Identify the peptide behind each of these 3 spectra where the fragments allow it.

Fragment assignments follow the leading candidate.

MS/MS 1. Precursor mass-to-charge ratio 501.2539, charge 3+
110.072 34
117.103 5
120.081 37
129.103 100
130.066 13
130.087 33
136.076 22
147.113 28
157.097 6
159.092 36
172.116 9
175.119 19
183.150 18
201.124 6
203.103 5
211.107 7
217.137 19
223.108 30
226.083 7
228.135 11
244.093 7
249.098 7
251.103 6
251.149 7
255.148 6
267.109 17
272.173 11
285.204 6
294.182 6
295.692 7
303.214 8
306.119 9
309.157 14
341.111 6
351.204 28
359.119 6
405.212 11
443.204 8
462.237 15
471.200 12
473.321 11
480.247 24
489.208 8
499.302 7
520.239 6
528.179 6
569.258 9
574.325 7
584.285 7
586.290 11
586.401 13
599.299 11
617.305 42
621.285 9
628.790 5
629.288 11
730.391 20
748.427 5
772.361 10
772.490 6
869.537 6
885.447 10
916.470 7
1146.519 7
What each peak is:
147.11 y1
294.18 y2
351.20 y3
480.25 y4
617.31 y5
309.16 y5 2+
730.39 y6
916.47 y7
1146.52 y9
586.29 b5
772.36 b6
885.45 b7
129.10 y1-H2O
130.09 y1-NH3
462.24 y4-H2O
599.30 y5-H2O
628.79 y10-H2O 2+
629.29 y10-NH3 2+
569.26 b5-NH3
228.14 internal-VQ
244.09 internal-QN[Deamidated]
249.10 internal-HE-H2O
251.15 internal-LH
267.11 internal-HE
359.12 internal-QN[Deamidated]D
471.20 internal-HEGF
110.07 immonium H
120.08 immonium F
159.09 immonium W
First choice: KVQN[Deamidated]DWLHEGFK
Reliability: moderate
Could also be: KVQ[Deamidated]NDWLHEGFK, very low
The site of the modification is ambiguous.
Species: Homo sapiens

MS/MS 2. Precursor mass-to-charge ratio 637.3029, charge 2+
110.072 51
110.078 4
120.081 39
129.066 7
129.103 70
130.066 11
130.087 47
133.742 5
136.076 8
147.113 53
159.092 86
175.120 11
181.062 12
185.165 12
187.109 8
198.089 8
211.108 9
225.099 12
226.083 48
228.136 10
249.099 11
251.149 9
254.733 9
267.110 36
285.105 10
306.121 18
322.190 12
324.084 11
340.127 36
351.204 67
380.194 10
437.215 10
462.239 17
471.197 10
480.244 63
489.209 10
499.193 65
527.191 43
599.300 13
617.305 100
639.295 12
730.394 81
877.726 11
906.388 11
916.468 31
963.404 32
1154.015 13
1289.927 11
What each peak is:
147.11 y1
351.20 y3
480.24 y4
617.31 y5
730.39 y6
916.47 y7
129.10 y1-H2O
130.09 y1-NH3
462.24 y4-H2O
599.30 y5-H2O
225.10 b2-H2O
226.08 b2-NH3
340.13 b3-H2O
527.19 b4-NH3
639.30 b5-H2O
963.40 b8-NH3
249.10 internal-HE-H2O
251.15 internal-LH
267.11 internal-HE
380.19 internal-LHE
437.22 internal-LHEG
471.20 internal-HEGF
110.07 immonium H
120.08 immonium F
159.09 immonium W
First choice: QNDWLHEGFK
Reliability: very high
Elemental formula: C58H80N16O17
Species: Homo sapiens

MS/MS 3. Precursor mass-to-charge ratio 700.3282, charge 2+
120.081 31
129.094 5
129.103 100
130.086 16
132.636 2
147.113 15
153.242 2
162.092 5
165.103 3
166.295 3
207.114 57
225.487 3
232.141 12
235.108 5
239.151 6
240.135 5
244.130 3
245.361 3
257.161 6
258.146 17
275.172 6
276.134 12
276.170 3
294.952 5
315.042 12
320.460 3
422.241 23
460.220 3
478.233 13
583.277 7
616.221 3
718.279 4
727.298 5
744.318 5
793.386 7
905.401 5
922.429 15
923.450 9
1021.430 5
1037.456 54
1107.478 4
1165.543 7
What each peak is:
147.11 y1
275.17 y2
422.24 y3
793.39 y6
922.43 y7
1037.46 y8
1165.54 y9
583.28 y9 2+
235.11 b2
478.23 b4
129.10 y1-H2O
130.09 y1-NH3
257.16 y2-H2O
258.15 y2-NH3
905.40 y7-NH3
460.22 b4-H2O
1107.48 b9-H2O
207.11 a2
244.13 internal-KD
276.13 internal-FQ
276.17 internal-FK
120.08 immonium F
First choice: SFKDENQEFQK
Reliability: very high
Elemental formula: C61H90N16O22
Species: Homo sapiens

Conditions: The sample under study is from Homo sapiens. Fragmented using HCD.